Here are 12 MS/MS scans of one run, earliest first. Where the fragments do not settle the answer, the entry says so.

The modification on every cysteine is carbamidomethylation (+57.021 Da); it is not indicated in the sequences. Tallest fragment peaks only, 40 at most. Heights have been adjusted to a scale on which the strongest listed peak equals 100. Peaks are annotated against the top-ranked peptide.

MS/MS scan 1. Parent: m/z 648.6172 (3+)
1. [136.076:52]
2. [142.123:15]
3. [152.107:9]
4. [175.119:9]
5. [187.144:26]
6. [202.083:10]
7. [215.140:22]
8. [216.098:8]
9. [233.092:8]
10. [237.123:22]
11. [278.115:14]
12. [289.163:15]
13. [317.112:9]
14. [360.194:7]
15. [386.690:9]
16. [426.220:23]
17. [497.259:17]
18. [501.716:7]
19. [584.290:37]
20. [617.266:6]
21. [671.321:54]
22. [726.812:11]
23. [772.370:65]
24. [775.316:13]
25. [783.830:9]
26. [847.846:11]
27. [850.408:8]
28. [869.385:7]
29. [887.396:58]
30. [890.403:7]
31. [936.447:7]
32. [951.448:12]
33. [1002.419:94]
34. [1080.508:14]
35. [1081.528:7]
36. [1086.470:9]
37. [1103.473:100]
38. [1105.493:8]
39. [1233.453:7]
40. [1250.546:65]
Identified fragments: 1103.47 (y10), 1002.42 (y9), 1250.55 (y11), 772.37 (y7), 887.40 (y8), 671.32 (y6), 136.08 (Y immonium), 584.29 (y5), 187.14 (a2), 426.22 (y3), 215.14 (b2), 497.26 (y4), 289.16 (y2), 278.12 (internal YN), 775.32 (y14-NH3^2+), 726.81 (y13^2+), 202.08 (internal NS), 175.12 (y1), 783.83 (y14^2+), 386.69 (y7^2+), 317.11 (internal NSD), 360.19 (b3-H2O), 501.72 (y9^2+), 869.39 (y8-H2O), 617.27 (y11-NH3^2+)
Proposed peptide: LTYNSDFTDDTSSAHNR [secure, 99%]
Mass error: +0.2 ppm
Share of listed intensity explained: 83%

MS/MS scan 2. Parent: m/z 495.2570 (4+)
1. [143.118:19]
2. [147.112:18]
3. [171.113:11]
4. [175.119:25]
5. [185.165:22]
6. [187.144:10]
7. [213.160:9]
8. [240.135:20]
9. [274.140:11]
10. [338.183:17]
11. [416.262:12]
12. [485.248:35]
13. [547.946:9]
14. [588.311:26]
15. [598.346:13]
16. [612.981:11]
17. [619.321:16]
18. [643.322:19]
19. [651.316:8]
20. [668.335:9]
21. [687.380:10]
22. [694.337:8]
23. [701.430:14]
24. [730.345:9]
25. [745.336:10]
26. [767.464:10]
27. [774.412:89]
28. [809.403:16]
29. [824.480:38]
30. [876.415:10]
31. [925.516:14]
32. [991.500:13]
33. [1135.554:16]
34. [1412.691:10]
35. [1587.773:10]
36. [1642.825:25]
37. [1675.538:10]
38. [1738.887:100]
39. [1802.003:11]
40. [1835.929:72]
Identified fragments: 1738.89 (y15), 1835.93 (y16), 824.48 (y7), 240.14 (b3), 147.11 (y1), 925.52 (y8), 767.46 (y6), 1412.69 (y12), 547.95 (y14^3+)
Proposed peptide: AAPPTKDEENTGGIRFFK [probable, 90%]
Mass error: +1.7 ppm
Share of listed intensity explained: 36%
Likely co-fragmented peptide: VLSVGDGIAR, 2+, precursor 493.79. Ions: 175.12 (y1), 213.16 (b2), 416.26 (y4), 588.31 (y6), 687.38 (y7), 774.41 (y8)

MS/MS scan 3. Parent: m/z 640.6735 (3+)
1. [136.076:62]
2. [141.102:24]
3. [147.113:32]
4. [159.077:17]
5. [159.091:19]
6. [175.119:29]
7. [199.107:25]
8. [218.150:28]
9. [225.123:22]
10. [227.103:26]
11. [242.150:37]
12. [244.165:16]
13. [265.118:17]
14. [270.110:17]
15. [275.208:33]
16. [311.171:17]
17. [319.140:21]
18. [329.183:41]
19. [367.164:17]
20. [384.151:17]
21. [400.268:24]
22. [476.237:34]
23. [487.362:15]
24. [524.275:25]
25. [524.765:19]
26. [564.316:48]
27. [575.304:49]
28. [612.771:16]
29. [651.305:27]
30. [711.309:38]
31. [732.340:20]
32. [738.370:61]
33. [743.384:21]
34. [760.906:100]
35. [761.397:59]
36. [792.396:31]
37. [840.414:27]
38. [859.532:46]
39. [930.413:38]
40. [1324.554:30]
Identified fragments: 760.91 (y14^2+), 136.08 (Y immonium), 859.53 (y8), 329.18 (b3), 930.41 (b9-NH3), 242.15 (b2), 275.21 (y2), 147.11 (y1), 225.12 (b2-NH3), 311.17 (b3-H2O), 487.36 (y4)
Proposed peptide: LQSAPEGTYNGSLDVIKK [probable, 90%]
Mass error: -0.7 ppm
Share of listed intensity explained: 36%

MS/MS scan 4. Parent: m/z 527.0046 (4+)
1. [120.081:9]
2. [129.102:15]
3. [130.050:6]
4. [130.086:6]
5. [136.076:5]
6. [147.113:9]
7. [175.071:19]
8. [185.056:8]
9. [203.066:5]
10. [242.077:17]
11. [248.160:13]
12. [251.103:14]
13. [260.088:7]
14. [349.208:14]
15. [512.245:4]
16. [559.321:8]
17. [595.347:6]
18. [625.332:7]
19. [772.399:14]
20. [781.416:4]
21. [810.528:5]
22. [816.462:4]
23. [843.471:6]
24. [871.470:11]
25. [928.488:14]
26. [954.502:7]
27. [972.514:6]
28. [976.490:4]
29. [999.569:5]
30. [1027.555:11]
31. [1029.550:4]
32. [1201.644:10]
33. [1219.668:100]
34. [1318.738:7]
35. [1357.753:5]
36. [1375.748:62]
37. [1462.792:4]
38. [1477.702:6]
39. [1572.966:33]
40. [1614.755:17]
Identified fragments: 1614.76 (y14), 251.10 (a2), 559.32 (y5), 1477.70 (y13), 136.08 (Y immonium), 816.46 (y7), 976.49 (y8)
Proposed peptide: DYLVHDEGSICKEGDIVR [probable, 90%]
Mass error: -0.1 ppm
Share of listed intensity explained: 11%

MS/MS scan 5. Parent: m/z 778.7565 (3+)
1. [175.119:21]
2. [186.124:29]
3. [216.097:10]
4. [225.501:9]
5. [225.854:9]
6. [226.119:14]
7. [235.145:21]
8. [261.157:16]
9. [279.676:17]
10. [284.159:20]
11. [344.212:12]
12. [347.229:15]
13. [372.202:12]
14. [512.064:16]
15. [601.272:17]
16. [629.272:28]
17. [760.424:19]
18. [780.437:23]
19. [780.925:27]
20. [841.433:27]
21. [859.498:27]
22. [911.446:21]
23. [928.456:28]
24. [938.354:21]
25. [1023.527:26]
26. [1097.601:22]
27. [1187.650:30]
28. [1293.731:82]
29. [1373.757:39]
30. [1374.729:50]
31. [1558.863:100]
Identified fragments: 1293.73 (y12), 629.27 (b5), 928.46 (b8), 1023.53 (b9-H2O), 1097.60 (y10), 235.15 (a2), 284.16 (internal PVS), 601.27 (a5), 261.16 (y2), 372.20 (internal TRN)
Proposed peptide: YVNDHVISIPVSPTRNPALNK [probable, 90%]
Mass error: -0.6 ppm
Share of listed intensity explained: 34%

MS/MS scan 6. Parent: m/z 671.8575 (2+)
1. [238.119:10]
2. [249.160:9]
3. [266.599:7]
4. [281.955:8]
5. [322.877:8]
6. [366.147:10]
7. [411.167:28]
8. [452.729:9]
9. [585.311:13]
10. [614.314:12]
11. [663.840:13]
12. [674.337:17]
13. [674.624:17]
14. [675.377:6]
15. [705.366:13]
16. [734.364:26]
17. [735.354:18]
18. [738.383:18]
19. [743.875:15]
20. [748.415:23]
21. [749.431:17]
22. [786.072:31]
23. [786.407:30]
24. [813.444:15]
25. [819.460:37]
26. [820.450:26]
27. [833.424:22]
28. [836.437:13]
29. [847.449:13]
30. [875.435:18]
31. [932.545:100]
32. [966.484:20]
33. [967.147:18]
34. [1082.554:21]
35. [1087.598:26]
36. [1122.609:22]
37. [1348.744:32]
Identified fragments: 1082.55 (b9), 675.38 (b6)
Proposed peptide: FISDVLMYLNK [uncertain, 60%]

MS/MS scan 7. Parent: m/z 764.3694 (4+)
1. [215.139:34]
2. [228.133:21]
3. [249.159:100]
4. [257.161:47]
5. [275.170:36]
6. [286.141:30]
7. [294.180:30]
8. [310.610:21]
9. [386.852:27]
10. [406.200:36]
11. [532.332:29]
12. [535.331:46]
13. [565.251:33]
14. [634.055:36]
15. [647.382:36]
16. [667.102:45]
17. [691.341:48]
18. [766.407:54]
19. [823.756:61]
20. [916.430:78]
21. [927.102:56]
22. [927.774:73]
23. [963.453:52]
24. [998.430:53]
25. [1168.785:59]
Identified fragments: 249.16 (a2), 916.43 (y16^2+), 691.34 (b6), 535.33 (y4), 406.20 (b3), 275.17 (y2), 286.14 (internal LDG)
Proposed peptide: IYELDGLKQYPISHGECSGQDEFIQK [uncertain, 60%]

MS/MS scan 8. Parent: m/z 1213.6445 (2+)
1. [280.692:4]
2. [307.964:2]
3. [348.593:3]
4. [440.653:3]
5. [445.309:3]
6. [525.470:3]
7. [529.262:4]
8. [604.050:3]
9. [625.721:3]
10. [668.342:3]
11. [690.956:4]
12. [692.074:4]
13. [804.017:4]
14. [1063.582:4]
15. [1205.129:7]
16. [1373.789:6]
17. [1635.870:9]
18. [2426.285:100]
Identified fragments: 2426.29 (parent), 1635.87 (y14), 1205.13 (parent-NH3^2+), 1373.79 (y12), 529.26 (b6), 445.31 (y4)
Proposed peptide: SLGAEAYVDFTKDKDIVEAVKK [uncertain, 60%]

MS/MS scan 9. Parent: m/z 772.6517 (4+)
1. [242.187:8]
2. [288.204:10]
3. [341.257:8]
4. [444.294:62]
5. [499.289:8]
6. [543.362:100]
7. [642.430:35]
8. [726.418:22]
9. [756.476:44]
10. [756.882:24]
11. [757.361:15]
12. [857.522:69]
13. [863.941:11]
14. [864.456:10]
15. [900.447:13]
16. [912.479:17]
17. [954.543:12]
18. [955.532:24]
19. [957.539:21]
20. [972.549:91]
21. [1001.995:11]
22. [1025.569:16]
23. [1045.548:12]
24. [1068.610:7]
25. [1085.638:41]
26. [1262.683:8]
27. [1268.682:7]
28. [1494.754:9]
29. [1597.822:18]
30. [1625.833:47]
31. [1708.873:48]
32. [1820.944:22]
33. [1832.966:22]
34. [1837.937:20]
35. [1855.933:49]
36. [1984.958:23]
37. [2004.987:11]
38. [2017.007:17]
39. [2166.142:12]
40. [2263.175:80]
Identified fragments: 543.36 (y5), 972.55 (y9), 857.52 (y8), 444.29 (y4), 1855.93 (b17), 1708.87 (b16-H2O), 1625.83 (b15), 756.48 (y7), 1085.64 (y10), 642.43 (y6), 756.88 (b14^2+), 1984.96 (b18-H2O), 726.42 (b7), 1837.94 (b17-H2O), 912.48 (b9), 1025.57 (b10), 954.54 (y9-H2O), 863.94 (b16^2+), 1002.00 (b18^2+), 288.20 (y2), 1494.75 (b14-H2O), 499.29 (b5), 242.19 (internal LK), 1268.68 (b12), 1068.61 (y10-NH3)
Proposed peptide: ALGKEQVGELKDEDITEM(ox)LDTNVVGVIR [secure, 99%]
Mass error: -0.9 ppm
Share of listed intensity explained: 73%

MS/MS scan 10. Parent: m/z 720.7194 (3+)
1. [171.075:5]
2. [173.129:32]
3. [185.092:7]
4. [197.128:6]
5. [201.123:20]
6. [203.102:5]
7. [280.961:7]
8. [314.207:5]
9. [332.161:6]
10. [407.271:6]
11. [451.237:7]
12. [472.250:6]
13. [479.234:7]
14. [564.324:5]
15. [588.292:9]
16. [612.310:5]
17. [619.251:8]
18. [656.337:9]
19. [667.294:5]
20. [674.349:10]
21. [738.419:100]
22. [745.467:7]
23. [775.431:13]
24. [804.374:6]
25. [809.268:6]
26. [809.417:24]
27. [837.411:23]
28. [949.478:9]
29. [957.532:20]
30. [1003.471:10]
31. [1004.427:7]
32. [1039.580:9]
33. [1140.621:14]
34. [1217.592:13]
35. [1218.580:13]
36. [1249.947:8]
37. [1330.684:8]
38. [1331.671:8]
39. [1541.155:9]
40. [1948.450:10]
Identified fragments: 738.42 (y6), 173.13 (a2), 201.12 (b2), 1140.62 (y10), 1039.58 (y9), 656.34 (y12-NH3^2+), 185.09 (internal PS), 332.16 (internal PSF), 314.21 (b3), 203.10 (internal TT)
Proposed peptide: SIITTTTNTSTSTIPSFFLK [probable, 90%]
Mass error: +0.1 ppm
Share of listed intensity explained: 42%

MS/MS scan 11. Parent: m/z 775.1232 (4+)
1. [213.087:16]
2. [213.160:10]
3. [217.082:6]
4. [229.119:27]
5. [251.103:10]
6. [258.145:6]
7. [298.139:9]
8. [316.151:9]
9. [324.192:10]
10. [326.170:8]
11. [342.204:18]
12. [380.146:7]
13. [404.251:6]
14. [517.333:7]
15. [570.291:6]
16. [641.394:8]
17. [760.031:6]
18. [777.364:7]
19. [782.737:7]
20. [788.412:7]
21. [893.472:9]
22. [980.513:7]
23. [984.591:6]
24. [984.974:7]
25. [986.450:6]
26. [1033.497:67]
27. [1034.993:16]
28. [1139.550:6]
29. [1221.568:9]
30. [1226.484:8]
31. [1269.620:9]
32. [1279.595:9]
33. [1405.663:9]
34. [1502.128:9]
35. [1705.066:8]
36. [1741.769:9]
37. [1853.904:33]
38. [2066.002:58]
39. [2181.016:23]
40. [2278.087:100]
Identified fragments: 2278.09 (y19), 1033.50 (y17^2+), 2066.00 (y17), 1853.90 (y15), 229.12 (b2), 2181.02 (y18), 342.20 (b3), 213.09 (internal PD), 251.10 (internal YS), 213.16 (internal VI), 324.19 (b3-H2O), 298.14 (internal VTD-H2O), 893.47 (y7), 316.15 (internal VTD), 326.17 (internal PDL), 380.15 (internal TDY), 980.51 (y8), 517.33 (y4), 984.97 (y16^2+), 258.15 (y2-H2O), 217.08 (internal TD), 1139.55 (y19^2+), 404.25 (y3), 760.03 (y19^3+)
Proposed peptide: EVIVTDYPDPDLLSHMEYSFNDLKEK [probable, 90%]
Mass error: -0.0 ppm
Share of listed intensity explained: 78%

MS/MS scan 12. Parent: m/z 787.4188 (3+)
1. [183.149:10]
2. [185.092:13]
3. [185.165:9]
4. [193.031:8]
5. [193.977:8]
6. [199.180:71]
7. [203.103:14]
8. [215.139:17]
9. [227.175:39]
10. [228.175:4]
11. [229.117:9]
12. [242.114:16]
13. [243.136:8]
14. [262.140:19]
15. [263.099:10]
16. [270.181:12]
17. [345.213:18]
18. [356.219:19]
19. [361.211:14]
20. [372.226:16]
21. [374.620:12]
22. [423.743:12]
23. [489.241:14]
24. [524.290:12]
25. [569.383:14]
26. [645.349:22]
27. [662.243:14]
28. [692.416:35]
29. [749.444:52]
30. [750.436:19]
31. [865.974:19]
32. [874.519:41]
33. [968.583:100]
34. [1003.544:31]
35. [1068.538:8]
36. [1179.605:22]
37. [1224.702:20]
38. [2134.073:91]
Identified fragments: 968.58 (y9), 2134.07 (y18), 199.18 (a2), 227.18 (b2), 645.35 (y6), 262.14 (y2), 356.22 (b3), 215.14 (internal IE-CO), 361.21 (y3), 270.18 (internal GIV), 243.14 (internal IE)
Proposed peptide: LIELYDDCELKPILNGIVDK [probable, 90%]
Mass error: +0.0 ppm
Share of listed intensity explained: 47%

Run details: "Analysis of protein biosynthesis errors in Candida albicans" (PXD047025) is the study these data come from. Sample species: Candida albicans. Sample details: strain: T0; genotype: wild type; material: cells; medium: YPD; time: exponential phase (OD 1.0-1.5). The peptides come from proteins digested with trypsin. Spectra from Q Exactive.